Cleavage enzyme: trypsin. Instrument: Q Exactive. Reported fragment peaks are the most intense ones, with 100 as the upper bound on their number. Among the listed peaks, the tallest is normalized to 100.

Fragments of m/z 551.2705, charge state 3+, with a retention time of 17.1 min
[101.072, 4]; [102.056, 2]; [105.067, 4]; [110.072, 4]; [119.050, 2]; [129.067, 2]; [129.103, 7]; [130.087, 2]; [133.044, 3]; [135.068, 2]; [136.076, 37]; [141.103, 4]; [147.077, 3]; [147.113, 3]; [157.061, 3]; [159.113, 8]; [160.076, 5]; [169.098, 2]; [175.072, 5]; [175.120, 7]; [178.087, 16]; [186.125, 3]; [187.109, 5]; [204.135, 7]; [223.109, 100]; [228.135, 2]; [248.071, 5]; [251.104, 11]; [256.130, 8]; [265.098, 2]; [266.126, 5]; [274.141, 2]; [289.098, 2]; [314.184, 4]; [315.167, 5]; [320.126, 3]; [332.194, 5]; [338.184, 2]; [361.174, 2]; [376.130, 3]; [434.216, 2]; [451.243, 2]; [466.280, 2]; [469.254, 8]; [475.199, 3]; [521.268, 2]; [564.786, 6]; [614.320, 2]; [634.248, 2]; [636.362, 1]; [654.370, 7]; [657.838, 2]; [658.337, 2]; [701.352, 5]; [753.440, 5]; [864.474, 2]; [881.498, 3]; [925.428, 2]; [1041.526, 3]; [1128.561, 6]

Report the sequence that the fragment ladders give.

The precursor, m/z 551.2705 with charge state 3+, has neutral mass 1650.790 Da.

y series, C-terminal end first, starting from the mass of water plus a proton (19.018):
y1 147.113: +128.095 = K
y2 204.135: +57.022 = G
y3 332.194: +128.059 = Q
y4 469.254: +137.060 = H
y5 654.370: +185.116 = K(+57.02)
y6 753.440: +99.070 = V
y7 881.498: +128.058 = Q
y8 1041.526: +160.028 = C(+57.02)
y9 1128.561: +87.035 = S
Delta mass, final y ion to intact peptide (MH+): 523.24 = a gap (residues unknown)

Partial sequence: [gap 523.24]SC(cam)QVK(cam)HQGK.

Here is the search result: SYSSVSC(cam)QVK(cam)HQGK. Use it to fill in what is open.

523.24 = SYSSV (calculated 523.228)
Total: 1650.778 Da calculated, 1650.790 Da from the precursor.

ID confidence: fairly confident
Peak assignments: 101.072 = imm Q | 110.072 = imm H | 129.103 = y1-H2O | 130.087 = y1-NH3 | 133.044 = imm C(cam) | 136.076 = imm Y | 147.077 = internal SS-CO | 147.113 = y1 | 157.061 = internal SS-H2O | 175.072 = internal SS | 186.125 = y2-H2O | 187.109 = y2-NH3 | 204.135 = y2 | 223.109 = a2 | 228.135 = internal QV | 248.071 = internal SC(cam) | 251.104 = b2 | 256.130 = internal SSV-H2O | 266.126 = internal HQ | 274.141 = internal SSV | 289.098 = internal C(cam)Q | 314.184 = y3-H2O | 315.167 = y3-NH3 | 320.126 = b3-H2O | 332.194 = y3 | 361.174 = internal SSVS | 376.130 = internal SC(cam)Q | 451.243 = y4-H2O | 469.254 = y4 | 475.199 = internal VSC(cam)Q | 521.268 = y8^2 | 564.786 = y9^2 | 614.320 = y10^2 | 654.370 = y5 | 657.838 = y11^2 | 658.337 = y11^2 13C | 701.352 = y12^2 | 753.440 = y6 | 864.474 = y7-NH3 | 881.498 = y7 | 1041.526 = y8 | 1128.561 = y9